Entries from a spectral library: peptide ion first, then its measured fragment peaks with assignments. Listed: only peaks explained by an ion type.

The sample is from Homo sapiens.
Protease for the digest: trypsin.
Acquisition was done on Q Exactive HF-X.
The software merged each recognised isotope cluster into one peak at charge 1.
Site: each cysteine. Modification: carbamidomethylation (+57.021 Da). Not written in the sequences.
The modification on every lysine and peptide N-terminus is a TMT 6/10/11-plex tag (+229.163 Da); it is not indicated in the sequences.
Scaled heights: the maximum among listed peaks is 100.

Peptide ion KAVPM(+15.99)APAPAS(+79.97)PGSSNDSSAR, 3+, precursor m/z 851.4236
141.102 9 internal-AP-CO
169.097 10 internal-AP
175.119 10 y1
230.170 10 cleaved tag
245.096 6 internal-PM(+15.99)
316.133 6 internal-PM(+15.99)A
333.188 3 y3
336.096 7 internal-PAS(+79.97)
420.220 27 y4
484.222 3 internal-PM(+15.99)APA
535.247 3 y5
559.433 6 a1
587.428 15 b1
630.471 13 a2
649.290 4 y6
658.466 40 b2
729.539 51 a3
736.323 7 y7
757.534 100 b3
823.356 13 y8
826.591 3 a4
854.586 7 b4
880.377 10 y9
937.624 34 b5-CH4SO
959.415 8 y10-H2O
977.429 56 y10
1001.622 39 b5
1008.661 48 b6-CH4SO
1044.665 16 a6
1046.450 32 y11-H3PO4
1072.659 45 b6
1105.715 6 b7-CH4SO
1117.489 13 y12-H3PO4
1169.712 5 b7
1176.751 27 b8-CH4SO
1212.755 8 a8
1214.541 41 y13-H3PO4
1240.749 25 b8
1285.577 9 y14-H3PO4
1312.518 6 y13
1382.630 19 y15-H3PO4
1453.666 3 y16-H3PO4
Reliability: almost certain

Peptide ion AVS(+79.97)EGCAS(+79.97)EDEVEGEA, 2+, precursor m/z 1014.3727
102.055 54 E immonium
201.087 72 y2-H2O
230.170 79 cleaved tag
258.109 15 y3-H2O
286.140 19 internal-VEG
298.104 58 internal-EGE-H2O
301.208 48 b1
316.114 20 internal-EGE
400.276 55 b2
469.297 43 b3-H3PO4
598.340 59 b4-H3PO4
655.362 46 b5-H3PO4
753.339 16 b5
815.392 100 b6-H3PO4
886.430 36 b7-H3PO4
913.369 40 b6
984.408 14 b7
1297.497 71 b10-H3PO4
1426.537 32 b11-H3PO4
Reliability: almost certain